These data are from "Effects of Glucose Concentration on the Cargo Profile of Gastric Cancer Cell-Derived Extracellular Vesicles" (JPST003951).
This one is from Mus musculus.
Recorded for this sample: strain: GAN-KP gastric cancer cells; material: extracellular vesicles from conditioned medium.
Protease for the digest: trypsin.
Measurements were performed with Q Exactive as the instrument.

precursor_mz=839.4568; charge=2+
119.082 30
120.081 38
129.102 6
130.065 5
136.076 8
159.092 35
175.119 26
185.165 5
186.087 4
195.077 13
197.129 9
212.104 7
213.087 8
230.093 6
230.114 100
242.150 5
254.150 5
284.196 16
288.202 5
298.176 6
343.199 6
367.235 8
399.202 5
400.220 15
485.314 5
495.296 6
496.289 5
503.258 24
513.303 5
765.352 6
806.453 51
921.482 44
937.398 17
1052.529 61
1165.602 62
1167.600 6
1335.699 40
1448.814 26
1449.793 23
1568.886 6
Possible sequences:
1. TQLGLLMDGFNSLLR, probability 0.99
PTMs: none
Molecular formula: C74H124N20O22S
Monoisotopic mass: 1676.8920 Da
Mass error: +4.2 ppm
Backbone bonds with an ion: 9 of 14
Protein match: Phosphatidylinositol-3-phosphatase SAC1 (Sacm1l, Q9EP69)
Protein's organism: Mus musculus
Assignments:
mz,ion
230.114,b2
1165.602,y10
1052.529,y9
806.453,y7
921.482,y8
1335.699,y12
120.081,imm F
175.119,y1
1448.814,y13
284.196,LGL internal
400.220,b4
213.087,b2-NH3
212.104,b2-H2O
343.199,b3
495.296,b5-H2O
513.303,b5
242.150,QL internal
288.202,y2